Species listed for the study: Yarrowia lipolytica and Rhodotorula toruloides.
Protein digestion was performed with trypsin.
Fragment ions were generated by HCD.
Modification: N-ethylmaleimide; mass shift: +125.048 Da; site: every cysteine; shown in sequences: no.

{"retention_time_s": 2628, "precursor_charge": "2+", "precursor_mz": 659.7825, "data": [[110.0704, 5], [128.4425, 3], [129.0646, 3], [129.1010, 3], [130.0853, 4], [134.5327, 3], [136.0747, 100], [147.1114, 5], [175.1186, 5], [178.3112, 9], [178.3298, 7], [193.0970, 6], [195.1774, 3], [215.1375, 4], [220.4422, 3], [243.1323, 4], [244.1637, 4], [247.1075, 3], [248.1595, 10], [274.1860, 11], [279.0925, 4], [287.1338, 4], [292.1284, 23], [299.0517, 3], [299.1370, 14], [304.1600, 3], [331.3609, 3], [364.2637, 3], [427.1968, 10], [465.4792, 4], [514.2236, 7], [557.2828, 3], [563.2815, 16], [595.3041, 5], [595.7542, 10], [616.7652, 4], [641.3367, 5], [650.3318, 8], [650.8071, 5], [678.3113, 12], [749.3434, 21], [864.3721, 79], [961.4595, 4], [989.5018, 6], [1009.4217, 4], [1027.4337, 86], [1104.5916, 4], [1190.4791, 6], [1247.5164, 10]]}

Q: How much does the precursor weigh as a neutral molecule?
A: The value is 1317.550 Da, the product of (m/z − 1.00728) and 2.

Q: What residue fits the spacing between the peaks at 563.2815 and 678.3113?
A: Observed 115.0298, residue mass 115.0269, matched to aspartate (D).

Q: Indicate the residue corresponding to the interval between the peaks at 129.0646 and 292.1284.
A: Spacing 163.0638 -> tyrosine (Y), residue mass 163.0633.

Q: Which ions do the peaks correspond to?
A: y1 +K 147.1114, y2 +T 248.1595, y4 +WE 563.2815, y5 +D 678.3113, y6 +A 749.3434, y7 +D 864.3721, y8 +Y 1027.4337, y8^2 514.2236, y9^2 +Y 595.7542, y10 +G 1247.5164, b2 +AG 129.0646, b3 +Y 292.1284, y1-H2O 129.1010, y1-NH3 130.0853, y8-H2O 1009.4217, immonium Y 136.0747

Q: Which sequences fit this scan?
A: AGYYDADWETK 99%